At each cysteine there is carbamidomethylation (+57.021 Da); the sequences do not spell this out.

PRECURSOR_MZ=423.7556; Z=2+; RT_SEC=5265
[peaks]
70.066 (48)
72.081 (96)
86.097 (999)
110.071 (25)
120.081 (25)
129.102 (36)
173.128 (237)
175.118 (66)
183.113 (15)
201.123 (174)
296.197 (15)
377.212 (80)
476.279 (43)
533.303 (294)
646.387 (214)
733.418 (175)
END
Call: LSLGVTTR
Estimated confidence: near certain, 99%
Modifications: none
Calculated monoisotopic mass: 845.4971 Da
Backbone bonds with an ion: 6 of 7
From protein: LPS-assembly protein LptD (lptD, A5VXJ8)
Protein positions: 686-693
Protein's organism: Pseudomonas putida
Order not shown by the fragments: none
Peaks accounted for:
- 86.097: imm L/I
- 533.303: y5+
- 173.128: a2+
- 646.387: y6+
- 733.418: y7+
- 201.123: b2+
- 72.081: imm V
- 377.212: y3+
- 175.118: y1+
- 476.279: y4+
- 183.113: b2-H2O+
- 296.197: b3-H2O+

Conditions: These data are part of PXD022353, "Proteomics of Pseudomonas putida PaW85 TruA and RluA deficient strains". Source organism: Pseudomonas putida KT2440. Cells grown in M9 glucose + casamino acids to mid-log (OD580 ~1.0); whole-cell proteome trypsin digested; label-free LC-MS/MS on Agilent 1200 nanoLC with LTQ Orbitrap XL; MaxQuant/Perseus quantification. Sample details: strain: PaW85 (KT2440 isogenic); material: whole cells; genotype: truA deletion; medium: M9 glucose + casamino acids; time: mid-log phase. Proteins were subjected to digestion with trypsin. Spectra from LTQ Orbitrap XL.